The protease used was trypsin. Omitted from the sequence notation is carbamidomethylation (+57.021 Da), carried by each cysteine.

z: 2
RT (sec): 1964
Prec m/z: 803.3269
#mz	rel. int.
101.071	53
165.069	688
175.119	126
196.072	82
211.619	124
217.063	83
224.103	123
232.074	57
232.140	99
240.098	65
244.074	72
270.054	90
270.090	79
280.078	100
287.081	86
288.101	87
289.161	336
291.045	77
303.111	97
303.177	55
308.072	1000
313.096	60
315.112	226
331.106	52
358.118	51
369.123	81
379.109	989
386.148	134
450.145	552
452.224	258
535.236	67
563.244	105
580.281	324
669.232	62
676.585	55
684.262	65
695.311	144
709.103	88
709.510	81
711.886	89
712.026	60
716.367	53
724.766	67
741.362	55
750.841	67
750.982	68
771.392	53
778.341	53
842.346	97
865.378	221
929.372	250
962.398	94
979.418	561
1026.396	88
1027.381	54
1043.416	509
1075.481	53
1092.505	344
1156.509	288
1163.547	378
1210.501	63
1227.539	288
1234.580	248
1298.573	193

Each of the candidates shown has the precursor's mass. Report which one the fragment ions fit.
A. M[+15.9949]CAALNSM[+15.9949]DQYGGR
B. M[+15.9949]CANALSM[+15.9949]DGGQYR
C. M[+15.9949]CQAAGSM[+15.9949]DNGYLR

Answer: A (M[+15.9949]CAALNSM[+15.9949]DQYGGR).

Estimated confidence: firm
Labelled peaks: 308.072 is b2; 379.109 is b3; 979.418 is y9-64; 450.145 is b4; 1043.416 is y9; 1163.547 is y11-64; 1092.505 is y10-64; 289.161 is y3; 580.281 is y5; 1156.509 is y10; 1227.539 is y11; 452.224 is y4; 929.372 is y8; 1234.580 is y12-64; 315.112 is b3-64; 865.378 is y8-64; 1298.573 is y12; 695.311 is y6; 386.148 is b4-64; 175.119 is y1; 280.078 is a2; 232.140 is y2; 303.111 is int CAA; 842.346 is y7; 244.074 is b2-64; 1210.501 is y11-17; 232.074 is int CA; 778.341 is y7-64; 101.071 is imm. Q